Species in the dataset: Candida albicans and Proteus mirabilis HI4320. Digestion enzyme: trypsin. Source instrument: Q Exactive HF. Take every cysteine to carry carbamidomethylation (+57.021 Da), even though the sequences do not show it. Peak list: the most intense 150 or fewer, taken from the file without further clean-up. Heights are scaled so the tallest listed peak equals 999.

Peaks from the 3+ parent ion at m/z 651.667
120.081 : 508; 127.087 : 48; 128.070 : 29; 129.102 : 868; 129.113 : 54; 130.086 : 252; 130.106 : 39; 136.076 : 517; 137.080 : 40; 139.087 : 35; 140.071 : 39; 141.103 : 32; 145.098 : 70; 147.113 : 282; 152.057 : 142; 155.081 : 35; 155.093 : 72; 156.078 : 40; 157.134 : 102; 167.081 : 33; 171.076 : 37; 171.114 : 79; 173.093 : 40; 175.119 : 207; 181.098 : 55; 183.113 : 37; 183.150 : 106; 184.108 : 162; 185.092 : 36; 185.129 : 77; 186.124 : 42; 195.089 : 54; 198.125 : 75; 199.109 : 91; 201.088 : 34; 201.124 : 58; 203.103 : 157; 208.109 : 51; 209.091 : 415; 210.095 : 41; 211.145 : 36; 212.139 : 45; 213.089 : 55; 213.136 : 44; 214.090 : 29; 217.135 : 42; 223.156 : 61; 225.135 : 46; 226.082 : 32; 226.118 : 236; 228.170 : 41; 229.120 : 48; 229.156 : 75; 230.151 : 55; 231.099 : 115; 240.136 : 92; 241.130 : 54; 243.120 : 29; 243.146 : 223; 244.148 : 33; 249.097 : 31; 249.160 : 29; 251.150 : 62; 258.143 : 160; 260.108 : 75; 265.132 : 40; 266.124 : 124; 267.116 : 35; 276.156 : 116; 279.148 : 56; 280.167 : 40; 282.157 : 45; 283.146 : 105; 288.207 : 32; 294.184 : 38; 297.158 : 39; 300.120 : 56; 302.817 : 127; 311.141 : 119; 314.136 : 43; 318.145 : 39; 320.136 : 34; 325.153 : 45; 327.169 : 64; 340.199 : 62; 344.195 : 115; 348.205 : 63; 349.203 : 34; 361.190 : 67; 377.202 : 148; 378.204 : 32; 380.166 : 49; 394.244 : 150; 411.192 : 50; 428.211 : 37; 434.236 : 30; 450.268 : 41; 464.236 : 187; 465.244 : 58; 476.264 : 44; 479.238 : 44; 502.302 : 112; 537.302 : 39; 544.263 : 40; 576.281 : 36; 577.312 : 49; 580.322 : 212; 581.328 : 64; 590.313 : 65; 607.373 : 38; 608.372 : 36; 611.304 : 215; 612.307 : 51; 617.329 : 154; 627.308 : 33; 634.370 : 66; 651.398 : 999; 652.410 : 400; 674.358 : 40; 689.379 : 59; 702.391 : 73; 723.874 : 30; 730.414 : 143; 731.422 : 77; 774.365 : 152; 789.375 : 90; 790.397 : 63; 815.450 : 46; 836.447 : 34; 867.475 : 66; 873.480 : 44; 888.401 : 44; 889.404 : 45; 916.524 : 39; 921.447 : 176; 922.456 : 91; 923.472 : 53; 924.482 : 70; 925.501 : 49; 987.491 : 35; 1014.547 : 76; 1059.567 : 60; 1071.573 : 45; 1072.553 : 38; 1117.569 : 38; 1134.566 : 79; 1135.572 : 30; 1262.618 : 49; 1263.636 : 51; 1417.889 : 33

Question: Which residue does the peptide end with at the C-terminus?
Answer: K (lysine).

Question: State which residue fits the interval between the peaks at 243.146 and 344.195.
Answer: Gap: 101.049 | Match: threonine (T) | Residue mass: 101.048

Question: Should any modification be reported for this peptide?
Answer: None to report.

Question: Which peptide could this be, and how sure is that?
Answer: NKTPIHQNVFYFSTEK
Confidence: almost certain, 99%

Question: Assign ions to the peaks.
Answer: 120.081 imm(F), 129.102 y1-H2O, 130.086 y1-NH3, 130.106 y1-H2O isotope, 136.076 imm(Y), 137.080 imm(Y) isotope, 147.113 y1, 225.135 b2-H2O, 226.118 b2-NH3, 243.146 b2, 244.148 b2 isotope, 258.143 y2-H2O, 276.156 y2, 327.169 b3-NH3, 344.195 b3, 348.205 int(PIH), 361.190 int(NVF), 377.202 y3, 378.204 y3 isotope, 380.166 int(HQN), 464.236 y4, 465.244 y4 isotope, 476.264 int(PIHQ), 479.238 int(HQNV), 537.302 b5-NH3, 590.313 b10++, 611.304 y5, 612.307 y5 isotope, 674.358 b6-NH3, 774.365 y6, 921.447 y7, 922.456 y7 isotope, 1014.547 b9-H2O, 1134.566 y9, 1135.572 y9 isotope, 1262.618 y10

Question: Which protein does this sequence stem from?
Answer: DNA gyrase subunit B (gyrB, B4F0U8, Proteus mirabilis), residues 232 to 247.

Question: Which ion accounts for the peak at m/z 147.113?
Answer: The m/z 147.113 peak is y1, meaning the last residue (K), charge 1+.

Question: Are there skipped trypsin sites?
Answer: The sequence shows 1: after K2.